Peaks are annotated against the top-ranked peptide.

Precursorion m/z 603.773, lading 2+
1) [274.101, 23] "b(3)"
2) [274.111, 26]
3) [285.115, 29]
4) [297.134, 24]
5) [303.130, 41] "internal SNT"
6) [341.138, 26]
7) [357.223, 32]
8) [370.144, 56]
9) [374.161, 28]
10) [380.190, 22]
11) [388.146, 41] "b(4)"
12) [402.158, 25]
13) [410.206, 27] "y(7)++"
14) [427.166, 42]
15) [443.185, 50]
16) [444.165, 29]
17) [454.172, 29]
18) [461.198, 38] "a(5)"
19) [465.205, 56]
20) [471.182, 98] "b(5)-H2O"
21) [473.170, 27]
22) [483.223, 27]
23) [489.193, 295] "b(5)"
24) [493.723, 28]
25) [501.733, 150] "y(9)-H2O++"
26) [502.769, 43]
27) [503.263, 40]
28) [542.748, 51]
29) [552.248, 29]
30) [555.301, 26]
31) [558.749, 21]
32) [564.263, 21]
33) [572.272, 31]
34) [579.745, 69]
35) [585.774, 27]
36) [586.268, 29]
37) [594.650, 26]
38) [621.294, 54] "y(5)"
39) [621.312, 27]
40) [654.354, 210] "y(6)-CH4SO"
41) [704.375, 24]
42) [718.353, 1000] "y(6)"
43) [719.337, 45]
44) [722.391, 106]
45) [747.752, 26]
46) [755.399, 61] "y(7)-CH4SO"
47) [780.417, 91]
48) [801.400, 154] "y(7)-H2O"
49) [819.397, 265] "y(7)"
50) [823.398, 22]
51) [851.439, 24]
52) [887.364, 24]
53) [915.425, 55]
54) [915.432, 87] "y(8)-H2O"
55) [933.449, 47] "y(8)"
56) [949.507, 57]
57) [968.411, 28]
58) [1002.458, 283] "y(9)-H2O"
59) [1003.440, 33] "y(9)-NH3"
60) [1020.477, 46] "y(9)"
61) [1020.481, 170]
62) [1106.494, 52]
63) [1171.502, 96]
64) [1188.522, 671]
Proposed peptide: DASNTPDM[Oxidation]AIR - almost certain
Modified residues: oxidation on M8; Explained intensity: 54%; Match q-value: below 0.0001; Protein: Glutamate--tRNA ligase (gltX, B2UN91); Residues: 137-147; Species: Akkermansia muciniphila; Neutral mass: 1205.531 Da

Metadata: The sample was taken from Akkermansia muciniphila ATCC BAA-835. Proteolytic enzyme: trypsin. Spectra were acquired on timsTOF Pro.